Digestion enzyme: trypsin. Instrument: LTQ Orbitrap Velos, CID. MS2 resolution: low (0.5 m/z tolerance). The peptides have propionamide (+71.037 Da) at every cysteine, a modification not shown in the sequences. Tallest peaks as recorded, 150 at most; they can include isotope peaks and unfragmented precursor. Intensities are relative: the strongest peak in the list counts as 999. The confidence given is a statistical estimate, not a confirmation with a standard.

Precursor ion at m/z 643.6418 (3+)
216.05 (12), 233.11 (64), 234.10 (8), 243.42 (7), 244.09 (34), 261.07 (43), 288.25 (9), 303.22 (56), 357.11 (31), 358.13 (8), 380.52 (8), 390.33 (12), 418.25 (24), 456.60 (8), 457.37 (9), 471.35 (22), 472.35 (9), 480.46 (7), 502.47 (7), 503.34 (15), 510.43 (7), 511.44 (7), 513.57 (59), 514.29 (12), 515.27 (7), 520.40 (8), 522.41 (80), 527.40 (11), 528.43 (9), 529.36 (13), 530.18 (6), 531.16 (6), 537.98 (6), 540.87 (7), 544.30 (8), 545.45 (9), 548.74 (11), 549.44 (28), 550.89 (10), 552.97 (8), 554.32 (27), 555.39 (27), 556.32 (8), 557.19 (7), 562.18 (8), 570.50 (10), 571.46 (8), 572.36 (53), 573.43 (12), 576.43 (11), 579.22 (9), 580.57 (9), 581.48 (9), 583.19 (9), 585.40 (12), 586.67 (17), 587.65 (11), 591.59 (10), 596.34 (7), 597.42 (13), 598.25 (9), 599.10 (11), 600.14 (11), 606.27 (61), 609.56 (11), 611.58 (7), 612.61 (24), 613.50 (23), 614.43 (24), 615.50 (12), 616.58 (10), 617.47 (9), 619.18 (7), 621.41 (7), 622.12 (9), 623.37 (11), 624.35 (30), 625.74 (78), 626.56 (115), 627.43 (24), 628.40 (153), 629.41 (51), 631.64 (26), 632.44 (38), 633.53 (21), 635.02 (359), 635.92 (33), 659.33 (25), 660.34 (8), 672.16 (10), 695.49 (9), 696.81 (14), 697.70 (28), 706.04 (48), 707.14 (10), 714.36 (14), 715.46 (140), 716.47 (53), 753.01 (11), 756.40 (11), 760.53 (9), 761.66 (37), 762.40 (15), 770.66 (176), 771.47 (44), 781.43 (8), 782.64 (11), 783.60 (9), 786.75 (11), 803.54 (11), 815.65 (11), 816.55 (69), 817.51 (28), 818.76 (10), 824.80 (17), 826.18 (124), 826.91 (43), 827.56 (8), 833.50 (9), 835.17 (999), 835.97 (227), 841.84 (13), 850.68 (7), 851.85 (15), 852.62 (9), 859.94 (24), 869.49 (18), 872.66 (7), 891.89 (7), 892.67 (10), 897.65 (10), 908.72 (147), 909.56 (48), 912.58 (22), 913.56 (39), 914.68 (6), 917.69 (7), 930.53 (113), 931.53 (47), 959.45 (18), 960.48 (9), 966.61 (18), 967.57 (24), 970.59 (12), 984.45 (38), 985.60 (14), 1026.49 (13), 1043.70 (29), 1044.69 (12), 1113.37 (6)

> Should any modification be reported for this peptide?
No modifications to list.

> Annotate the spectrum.
632.44 y5
706.04 y11++
908.72 y14++
233.11 a2
770.66 y12++ or b12++
835.17 y13++ or b13++
633.53 y5 isotope

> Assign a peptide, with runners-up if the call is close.
LFEEQWHAQQELENK
ID confidence: 99%

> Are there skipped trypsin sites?
No, none.

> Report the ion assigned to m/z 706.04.
The peak at m/z 706.04 is assigned to y11++, which represents the last 11 residues (QWHAQQELENK), charge 2+.